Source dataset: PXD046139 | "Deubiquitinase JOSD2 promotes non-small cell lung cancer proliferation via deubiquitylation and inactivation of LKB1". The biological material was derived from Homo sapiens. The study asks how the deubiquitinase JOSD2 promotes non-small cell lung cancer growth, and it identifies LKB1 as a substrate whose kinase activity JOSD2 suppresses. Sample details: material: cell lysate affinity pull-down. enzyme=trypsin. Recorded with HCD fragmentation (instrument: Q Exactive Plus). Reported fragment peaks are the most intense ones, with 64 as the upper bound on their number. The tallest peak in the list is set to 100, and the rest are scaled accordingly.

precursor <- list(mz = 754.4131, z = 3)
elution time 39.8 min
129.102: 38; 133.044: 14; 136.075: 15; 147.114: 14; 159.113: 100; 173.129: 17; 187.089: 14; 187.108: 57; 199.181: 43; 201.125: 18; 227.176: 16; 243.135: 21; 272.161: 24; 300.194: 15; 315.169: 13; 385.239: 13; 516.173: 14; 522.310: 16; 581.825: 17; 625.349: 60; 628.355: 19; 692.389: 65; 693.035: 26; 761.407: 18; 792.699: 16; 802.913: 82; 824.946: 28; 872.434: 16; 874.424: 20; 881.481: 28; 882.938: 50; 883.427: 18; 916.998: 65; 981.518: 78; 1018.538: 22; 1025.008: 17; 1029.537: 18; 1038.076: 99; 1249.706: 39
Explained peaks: 147.114 -> y1, 628.355 -> y11 2+, 824.946 -> y14 2+, 881.481 -> y15 2+, 916.998 -> y16 2+, 981.518 -> y17 2+, 1038.076 -> y18 2+, 187.108 -> b2, 300.194 -> b3, 581.825 -> b10 2+, 129.102 -> y1-H2O, 1029.537 -> y18-NH3 2+, 159.113 -> a2, 173.129 -> int. LS-CO, 201.125 -> int. LS, 243.135 -> int. LE
Best hit: SVLEALQQHRPSPELTLSQK, probability 90%
PTMs: none; Mass error: -0.0 ppm; Backbone bonds with an ion: 8 of 19; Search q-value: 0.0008; Protein: Endonuclease 8-like 1 (NEIL1, Q96FI4); Location: 196-215; Organism: Homo sapiens; Observed mass: 2260.217 Da; Order not fixed by the main ion series: S1-V2, Q7-H9, P11-Q19